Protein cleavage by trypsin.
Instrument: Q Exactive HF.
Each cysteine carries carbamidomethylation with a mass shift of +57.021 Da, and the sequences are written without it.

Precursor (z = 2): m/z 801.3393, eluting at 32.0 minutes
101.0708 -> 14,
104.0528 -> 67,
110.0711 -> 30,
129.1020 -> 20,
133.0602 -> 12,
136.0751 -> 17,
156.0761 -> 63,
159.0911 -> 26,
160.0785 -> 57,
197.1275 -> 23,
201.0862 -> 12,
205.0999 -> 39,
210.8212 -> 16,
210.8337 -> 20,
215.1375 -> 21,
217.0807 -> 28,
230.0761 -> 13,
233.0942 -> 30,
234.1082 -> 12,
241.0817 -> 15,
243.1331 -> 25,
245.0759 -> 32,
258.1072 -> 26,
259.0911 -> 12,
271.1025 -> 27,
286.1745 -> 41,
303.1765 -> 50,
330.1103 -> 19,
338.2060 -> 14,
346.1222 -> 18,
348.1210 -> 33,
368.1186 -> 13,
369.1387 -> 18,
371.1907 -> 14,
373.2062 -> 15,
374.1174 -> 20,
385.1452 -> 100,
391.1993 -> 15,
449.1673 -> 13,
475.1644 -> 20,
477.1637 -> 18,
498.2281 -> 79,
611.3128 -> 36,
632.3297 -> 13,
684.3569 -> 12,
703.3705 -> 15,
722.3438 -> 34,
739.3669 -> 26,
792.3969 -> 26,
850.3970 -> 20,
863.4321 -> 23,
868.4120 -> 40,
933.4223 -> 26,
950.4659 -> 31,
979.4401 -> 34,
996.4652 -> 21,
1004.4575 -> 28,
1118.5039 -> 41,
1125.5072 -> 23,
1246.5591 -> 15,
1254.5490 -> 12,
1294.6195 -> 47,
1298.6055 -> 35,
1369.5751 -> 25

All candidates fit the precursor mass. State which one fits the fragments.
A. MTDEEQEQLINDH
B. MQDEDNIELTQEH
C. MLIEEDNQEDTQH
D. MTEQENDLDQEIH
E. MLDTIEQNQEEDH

Answer A: MTDEEQEQLINDH. The b and y ion matches total 14 for A, 1 for B, 1 for C, 3 for D and 2 for E.

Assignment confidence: 99%
Peak identities: {"101.0708": "imm Q", "104.0528": "imm M", "110.0711": "imm H", "156.0761": "y1", "205.0999": "a2", "217.0807": "internal-TD", "230.0761": "internal-ND", "233.0942": "b2", "241.0817": "internal-EE-H2O", "245.0759": "internal-DE", "258.1072": "internal-EQ", "259.0911": "internal-EE", "271.1025": "y2", "330.1103": "b3-H2O", "346.1222": "internal-TDE", "348.1210": "b3", "368.1186": "y3-NH3", "371.1907": "internal-EQL", "374.1174": "internal-DEE", "385.1452": "y3", "449.1673": "a4", "475.1644": "internal-TDEE", "477.1637": "b4", "498.2281": "y4", "611.3128": "y5", "722.3438": "y6-NH3", "739.3669": "y6", "850.3970": "y7-H2O", "868.4120": "y7", "979.4401": "y8-NH3", "996.4652": "y8", "1125.5072": "y9", "1254.5490": "y10", "1369.5751": "y11"}